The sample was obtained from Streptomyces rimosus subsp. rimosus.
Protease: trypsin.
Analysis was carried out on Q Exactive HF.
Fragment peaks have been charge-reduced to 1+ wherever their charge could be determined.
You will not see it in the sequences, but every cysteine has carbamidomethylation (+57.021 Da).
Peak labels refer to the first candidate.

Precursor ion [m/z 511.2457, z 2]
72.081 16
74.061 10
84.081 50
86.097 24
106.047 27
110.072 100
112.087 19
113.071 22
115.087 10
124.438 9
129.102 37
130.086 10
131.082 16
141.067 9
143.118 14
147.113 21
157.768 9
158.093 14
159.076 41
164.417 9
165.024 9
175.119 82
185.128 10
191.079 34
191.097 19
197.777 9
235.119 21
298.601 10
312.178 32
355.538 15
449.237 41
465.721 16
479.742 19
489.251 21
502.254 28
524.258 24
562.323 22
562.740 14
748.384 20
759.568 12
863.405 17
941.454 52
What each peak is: 175.119 [y_1], 312.178 [y_2], 449.237 [y_3], 562.323 [y_4], 748.384 [y_6], 863.405 [y_7], 159.076 [b_2], 158.093 [y_1-NH3], 141.067 [b_2-H2O], 131.082 [a_2], 185.128 [AL internal], 74.061 [immonium T], 86.097 [immonium L/I], 110.072 [immonium H], 112.087 [immonium R-NH3]
Candidate: GTDDALHHR (0.99)
Modified residues: none
Formula: C41H64N16O15
Theoretical neutral mass: 1020.4737 Da
Share of listed intensity explained: 46%